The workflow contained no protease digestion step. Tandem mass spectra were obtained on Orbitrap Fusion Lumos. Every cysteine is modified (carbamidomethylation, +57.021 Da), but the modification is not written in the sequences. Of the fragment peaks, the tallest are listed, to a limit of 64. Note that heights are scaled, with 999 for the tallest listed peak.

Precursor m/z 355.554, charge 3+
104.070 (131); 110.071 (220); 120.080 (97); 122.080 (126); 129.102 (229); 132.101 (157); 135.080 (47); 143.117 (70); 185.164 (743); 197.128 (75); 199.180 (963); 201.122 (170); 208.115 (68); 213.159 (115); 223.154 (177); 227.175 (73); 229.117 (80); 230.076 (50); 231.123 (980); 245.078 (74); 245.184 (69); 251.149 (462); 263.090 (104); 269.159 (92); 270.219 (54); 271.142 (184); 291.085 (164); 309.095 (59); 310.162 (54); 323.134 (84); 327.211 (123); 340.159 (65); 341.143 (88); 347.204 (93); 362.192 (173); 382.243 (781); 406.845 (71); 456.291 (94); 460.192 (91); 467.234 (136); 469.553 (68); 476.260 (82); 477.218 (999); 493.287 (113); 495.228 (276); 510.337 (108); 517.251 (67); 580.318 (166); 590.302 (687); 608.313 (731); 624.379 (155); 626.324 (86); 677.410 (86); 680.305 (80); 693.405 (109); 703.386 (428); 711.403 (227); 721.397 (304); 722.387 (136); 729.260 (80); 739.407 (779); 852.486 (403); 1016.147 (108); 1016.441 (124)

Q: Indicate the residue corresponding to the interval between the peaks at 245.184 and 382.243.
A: A difference of 137.059 is observed; it matches histidine (H), residue mass 137.059.

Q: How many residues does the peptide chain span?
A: Residue count: 9.

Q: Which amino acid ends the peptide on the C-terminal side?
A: L/I = leucine or isoleucine.

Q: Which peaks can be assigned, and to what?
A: immonium H 110.07, y1 132.10, a2 185.16, b2 213.16, y2-H2O 227.18, y2 245.18, y3 382.24, NKHL internal 493.29, DNKH internal 495.23, y4 510.34, y5 624.38, y6-H2O 721.40, y6-NH3 722.39, y6 739.41, y7 852.49

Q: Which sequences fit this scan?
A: {"VLIDNKHLL": "near certain"}

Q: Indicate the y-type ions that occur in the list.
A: y1, y2, y3, y4, y5, y6 and y7.

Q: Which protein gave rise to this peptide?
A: RUN and FYVE domain-containing protein 1 (RUFY1, Q96T51, Homo sapiens), residues 226 to 234.

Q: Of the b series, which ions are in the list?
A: b2.

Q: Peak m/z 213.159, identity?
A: Peak m/z 213.159 -> b2: the first 2 residues (VL), charge 1+.